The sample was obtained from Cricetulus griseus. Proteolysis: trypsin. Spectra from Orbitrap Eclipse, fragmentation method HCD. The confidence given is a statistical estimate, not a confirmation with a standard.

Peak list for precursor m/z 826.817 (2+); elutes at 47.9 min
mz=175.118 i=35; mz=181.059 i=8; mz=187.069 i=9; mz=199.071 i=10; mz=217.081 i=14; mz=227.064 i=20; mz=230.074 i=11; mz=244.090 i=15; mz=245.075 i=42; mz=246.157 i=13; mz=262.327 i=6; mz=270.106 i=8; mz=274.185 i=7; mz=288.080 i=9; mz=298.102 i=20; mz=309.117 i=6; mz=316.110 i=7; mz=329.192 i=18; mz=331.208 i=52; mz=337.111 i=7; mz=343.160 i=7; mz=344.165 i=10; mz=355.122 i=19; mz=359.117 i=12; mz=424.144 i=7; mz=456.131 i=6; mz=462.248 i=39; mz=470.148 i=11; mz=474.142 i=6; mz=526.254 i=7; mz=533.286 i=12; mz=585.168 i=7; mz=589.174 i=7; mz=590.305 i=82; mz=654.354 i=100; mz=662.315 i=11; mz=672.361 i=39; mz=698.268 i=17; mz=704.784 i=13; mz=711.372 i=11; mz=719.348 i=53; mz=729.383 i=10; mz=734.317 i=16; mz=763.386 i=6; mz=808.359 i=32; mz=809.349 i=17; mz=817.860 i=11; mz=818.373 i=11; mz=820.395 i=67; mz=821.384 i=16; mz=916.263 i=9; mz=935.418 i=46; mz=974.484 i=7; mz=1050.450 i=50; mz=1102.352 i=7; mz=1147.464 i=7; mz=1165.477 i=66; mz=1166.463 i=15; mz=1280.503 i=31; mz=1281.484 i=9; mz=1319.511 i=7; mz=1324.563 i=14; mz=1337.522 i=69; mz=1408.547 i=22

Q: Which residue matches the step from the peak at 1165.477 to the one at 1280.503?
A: Delta = 115.026; match: aspartate (D) (residue mass 115.027).

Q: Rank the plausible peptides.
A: EDAGDDDDTEGAMGVR [0.99]

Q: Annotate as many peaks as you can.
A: 175.118 y1 | 187.069 internal DA | 217.081 a2 | 227.064 b2-H2O | 244.090 internal DAG | 245.075 b2 | 274.185 y2 | 288.080 internal GDD | 298.102 b3-H2O | 316.110 b3 | 331.208 y3 | 355.122 b4-H2O | 359.117 internal DAGD | 462.248 y4 | 470.148 b5-H2O | 533.286 y5 | 590.305 y6 | 704.784 y14^2 | 719.348 y7 | 820.395 y8 | 935.418 y9 | 1050.450 y10 | 1147.464 y11-H2O | 1165.477 y11 | 1280.503 y12 | 1319.511 y13-H2O | 1337.522 y13 | 1408.547 y14